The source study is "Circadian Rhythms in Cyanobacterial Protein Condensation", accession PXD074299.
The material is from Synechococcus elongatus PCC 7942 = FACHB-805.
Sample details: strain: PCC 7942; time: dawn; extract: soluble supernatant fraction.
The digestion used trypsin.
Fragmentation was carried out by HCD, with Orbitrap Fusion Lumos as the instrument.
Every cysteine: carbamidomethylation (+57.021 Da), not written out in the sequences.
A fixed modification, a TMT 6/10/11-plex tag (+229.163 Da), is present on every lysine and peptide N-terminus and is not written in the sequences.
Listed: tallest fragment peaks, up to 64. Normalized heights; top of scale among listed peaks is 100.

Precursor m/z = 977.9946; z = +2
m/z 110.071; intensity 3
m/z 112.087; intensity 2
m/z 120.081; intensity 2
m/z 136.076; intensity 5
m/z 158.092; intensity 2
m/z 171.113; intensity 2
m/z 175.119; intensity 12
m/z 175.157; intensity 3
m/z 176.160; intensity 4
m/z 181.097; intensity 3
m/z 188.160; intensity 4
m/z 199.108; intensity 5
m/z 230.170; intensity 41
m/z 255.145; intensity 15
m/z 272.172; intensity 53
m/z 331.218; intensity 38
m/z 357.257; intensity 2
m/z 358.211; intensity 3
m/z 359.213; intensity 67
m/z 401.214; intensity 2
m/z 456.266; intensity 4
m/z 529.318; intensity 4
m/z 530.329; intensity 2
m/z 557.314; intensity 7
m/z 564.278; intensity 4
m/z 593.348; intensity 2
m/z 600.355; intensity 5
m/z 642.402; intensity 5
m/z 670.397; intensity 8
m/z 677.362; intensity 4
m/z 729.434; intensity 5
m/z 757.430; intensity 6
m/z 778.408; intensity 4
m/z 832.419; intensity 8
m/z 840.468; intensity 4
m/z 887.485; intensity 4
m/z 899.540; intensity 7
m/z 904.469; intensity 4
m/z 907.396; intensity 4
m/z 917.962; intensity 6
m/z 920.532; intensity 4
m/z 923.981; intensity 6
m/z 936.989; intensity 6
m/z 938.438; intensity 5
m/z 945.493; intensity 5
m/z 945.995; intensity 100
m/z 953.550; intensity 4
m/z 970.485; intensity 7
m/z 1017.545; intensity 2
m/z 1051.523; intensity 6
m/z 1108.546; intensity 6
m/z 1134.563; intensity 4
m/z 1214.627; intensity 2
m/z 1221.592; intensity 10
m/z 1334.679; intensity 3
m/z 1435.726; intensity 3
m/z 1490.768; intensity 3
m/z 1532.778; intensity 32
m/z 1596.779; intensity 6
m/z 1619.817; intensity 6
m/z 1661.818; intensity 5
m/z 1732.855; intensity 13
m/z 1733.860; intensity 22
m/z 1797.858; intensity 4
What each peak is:
112.09	imm. R-NH3
136.08	imm. Y
158.09	y1-NH3+
171.11	int PT-CO
175.12	y1+
181.10	int PT-H2O
199.11	int PT
230.17	intact tag
255.15	y2-NH3+
272.17	y2+
331.22	a1+
359.21	b1+
401.21	y3+
456.27	b2+
529.32	a3+
530.33	a3+ iso1
557.31	b3+
564.28	y4+
642.40	a4+
670.40	b4+
677.36	y5+
729.43	a5+
757.43	b5+
778.41	y6+
840.47	b6-CH4SO+
904.47	b6+
938.44	y7+
946.00	prec-CH4SO++
953.55	b7-CH4SO+
1017.55	b7+
1051.52	y8+
1134.56	y9-CH4SO+
1214.63	b9-CH4SO+
1221.59	y10-CH4SO+
1334.68	y11-CH4SO+
1435.73	y12-CH4SO+
1490.77	b11-CH4SO+
1532.78	y13-CH4SO+
1596.78	y13+
1619.82	b12-CH4SO+
Leading candidate: EPTLSM[Oxidation]ICTIYEPR (confidence 99%)
Theoretical neutral mass: 1953.9743 Da
Share of listed intensity explained: 79%
Bond coverage: 13 of 13
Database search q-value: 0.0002
Neutral mass: 1953.975 Da
Order not fixed by the main ion series: none